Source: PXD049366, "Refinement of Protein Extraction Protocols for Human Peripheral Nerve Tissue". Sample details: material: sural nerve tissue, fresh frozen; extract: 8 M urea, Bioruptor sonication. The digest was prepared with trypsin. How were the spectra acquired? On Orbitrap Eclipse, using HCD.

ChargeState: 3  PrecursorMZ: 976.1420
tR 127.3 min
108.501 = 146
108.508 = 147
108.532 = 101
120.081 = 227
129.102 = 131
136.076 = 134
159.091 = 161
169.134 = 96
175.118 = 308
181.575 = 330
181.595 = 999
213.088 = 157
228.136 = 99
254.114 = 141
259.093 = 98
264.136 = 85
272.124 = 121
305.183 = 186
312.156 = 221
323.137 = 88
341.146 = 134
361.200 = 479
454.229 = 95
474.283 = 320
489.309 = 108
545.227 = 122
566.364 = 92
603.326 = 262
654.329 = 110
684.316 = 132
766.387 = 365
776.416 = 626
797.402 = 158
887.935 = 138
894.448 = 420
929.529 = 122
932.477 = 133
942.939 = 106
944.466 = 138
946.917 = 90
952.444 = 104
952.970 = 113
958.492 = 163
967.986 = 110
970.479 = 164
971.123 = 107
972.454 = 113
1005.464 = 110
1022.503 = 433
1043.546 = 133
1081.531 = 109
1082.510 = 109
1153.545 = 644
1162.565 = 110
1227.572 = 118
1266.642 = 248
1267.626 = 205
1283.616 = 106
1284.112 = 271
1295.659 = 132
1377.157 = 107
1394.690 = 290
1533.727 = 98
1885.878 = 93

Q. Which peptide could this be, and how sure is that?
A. DKEPDVLFVGDSMVQLMQQYEIWR, confident

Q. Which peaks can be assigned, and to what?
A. 175.118 -> y1, 361.200 -> y2, 474.283 -> y3, 603.326 -> y4, 766.387 -> y5, 894.448 -> y6, 1022.503 -> y7, 1153.545 -> y8, 1266.642 -> y9, 1394.690 -> y10, 684.316 -> b6, 797.402 -> b7, 944.466 -> b8, 1043.546 -> b9, 952.970 -> b17^2, 1162.565 -> b20^2, 1283.616 -> b22^2, 1005.464 -> y7-NH3, 970.479 -> precursor-NH3^3, 213.088 -> internal PD, 228.136 -> internal VQ, 272.124 -> internal VGD, 312.156 -> internal PDV, 120.081 -> immonium F, 136.076 -> immonium Y, 159.091 -> immonium W, 1284.112 -> b22^2 iso1

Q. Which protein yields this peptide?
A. Platelet-activating factor acetylhydrolase IB subunit alpha2 (PAFAH1B2, P68402), residues 37 to 60.

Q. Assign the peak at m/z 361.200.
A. At m/z 361.200: y2, corresponding to the last 2 residues (WR), charge 1+.

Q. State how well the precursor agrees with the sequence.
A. A theoretical m/z of 976.1420 puts the error at 0.0 ppm.